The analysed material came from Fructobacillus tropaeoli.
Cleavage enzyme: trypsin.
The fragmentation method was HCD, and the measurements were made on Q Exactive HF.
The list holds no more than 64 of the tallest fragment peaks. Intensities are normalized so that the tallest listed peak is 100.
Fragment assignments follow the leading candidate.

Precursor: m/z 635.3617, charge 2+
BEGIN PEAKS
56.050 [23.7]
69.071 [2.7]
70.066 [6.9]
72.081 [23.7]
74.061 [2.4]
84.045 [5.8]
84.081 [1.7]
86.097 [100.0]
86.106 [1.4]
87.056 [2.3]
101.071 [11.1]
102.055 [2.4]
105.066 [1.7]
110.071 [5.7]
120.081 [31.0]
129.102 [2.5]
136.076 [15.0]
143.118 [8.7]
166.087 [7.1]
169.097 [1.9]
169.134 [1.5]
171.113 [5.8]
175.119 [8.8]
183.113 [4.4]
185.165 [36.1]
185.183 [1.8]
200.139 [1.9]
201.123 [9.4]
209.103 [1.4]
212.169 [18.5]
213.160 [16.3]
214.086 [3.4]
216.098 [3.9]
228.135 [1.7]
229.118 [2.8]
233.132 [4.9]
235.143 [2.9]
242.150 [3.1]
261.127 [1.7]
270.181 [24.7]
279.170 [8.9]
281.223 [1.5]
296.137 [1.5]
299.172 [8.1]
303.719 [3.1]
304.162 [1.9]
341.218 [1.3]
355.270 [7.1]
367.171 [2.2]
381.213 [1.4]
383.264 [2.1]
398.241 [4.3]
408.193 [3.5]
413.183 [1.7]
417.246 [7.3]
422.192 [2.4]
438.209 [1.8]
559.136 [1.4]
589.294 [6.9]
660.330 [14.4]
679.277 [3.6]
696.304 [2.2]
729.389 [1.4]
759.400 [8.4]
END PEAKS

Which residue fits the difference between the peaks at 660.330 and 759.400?
Observed difference: 99.070. Matching residue: valine (V). Residue mass: 99.068.

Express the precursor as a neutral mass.
With 1.00728 as the proton mass, (m/z − 1.00728) × 2 = 1268.709 Da.

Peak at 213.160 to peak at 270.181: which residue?
The match is glycine (G): gap 57.021, residue mass 57.021.

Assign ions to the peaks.
175.119 = y1 +R, 304.162 = y2 +E, 417.246 = y3 +L, 589.294 = y5 +GD, 660.330 = y6 +A, 759.400 = y7 +V, 213.160 = b2 +LV, 270.181 = b3 +G, 383.264 = b4 +L, 185.165 = a2, 355.270 = a4, 143.118 = int GL-28, 171.113 = int GL, 200.139 = int QV-28, 201.123 = int DL-28, 228.135 = int QV, 229.118 = int DL, 242.150 = int LQ, 299.172 = int GLQ, 341.218 = int LQV, 398.241 = int VGLQ, 72.081 = immonium V, 84.045 = immonium E-18, 86.097 = immonium L/I, 101.071 = immonium Q, 102.055 = immonium E

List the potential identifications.
1) LVGLQVAGDLER | very high, 99%